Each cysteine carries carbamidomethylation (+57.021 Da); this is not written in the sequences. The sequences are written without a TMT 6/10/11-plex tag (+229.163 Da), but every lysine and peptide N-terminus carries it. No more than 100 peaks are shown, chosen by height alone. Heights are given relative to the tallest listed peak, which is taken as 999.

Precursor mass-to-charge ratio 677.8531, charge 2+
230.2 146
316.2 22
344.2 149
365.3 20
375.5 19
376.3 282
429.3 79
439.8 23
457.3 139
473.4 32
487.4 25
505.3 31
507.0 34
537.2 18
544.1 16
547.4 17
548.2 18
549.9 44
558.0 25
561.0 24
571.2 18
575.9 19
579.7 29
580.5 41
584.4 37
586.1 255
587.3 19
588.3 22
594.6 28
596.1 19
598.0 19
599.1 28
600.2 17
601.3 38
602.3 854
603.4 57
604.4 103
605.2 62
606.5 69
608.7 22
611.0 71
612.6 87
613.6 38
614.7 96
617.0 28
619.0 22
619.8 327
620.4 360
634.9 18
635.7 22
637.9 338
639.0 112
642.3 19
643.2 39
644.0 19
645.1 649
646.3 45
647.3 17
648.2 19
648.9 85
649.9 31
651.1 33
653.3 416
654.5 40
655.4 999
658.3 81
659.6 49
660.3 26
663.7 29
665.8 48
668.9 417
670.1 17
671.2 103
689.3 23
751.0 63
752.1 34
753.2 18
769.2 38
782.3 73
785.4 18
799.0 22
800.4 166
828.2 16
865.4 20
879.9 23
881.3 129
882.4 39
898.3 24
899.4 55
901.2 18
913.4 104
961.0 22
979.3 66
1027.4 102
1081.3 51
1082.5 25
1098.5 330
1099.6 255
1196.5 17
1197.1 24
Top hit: NLES[+79.9663]PEK
Probability: 99%
Modified residues: phosphorylation on S4 | Molecular formula: C50[13C]8H98N11[15N]2O21P | Theoretical neutral mass: 1353.6947 Da | Mass error: -2.2 ppm | Bond coverage: 6 of 6 | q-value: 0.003 | Protein match: Rab proteins geranylgeranyltransferase component A 2 (CHML, P26374) | Protein's organism: Homo sapiens | Precursor neutral mass: 1353.692 Da | Residues the ladder does not order: none
Peak annotations:
655.4: b(4)-H3PO4
602.3: y(3)
668.9: prec-H2O++
376.3: y(1)
586.1: b(3)
800.4: y(5)-H3PO4
344.2: b(1)
457.3: b(2)
881.3: y(5)-NH3 or b(6)-H3PO4
913.4: y(6)-H3PO4
671.2: y(4)-H3PO4
429.3: a(2)
603.4: y(3) isotope
584.4: y(3)-H2O
505.3: y(2)
487.4: y(2)-H2O
316.2: a(1)
587.3: b(3) isotope

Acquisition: The sample originates from Homo sapiens. Experimental condition: strain: HEK293T; material: cells; extract: phosphopeptide enrichment (Fe-NTA); fraction: 2. Digestion: trypsin. Fragmentation: CID; instrument: Orbitrap Fusion Lumos. Expect fragment mass errors of up to 0.5 m/z.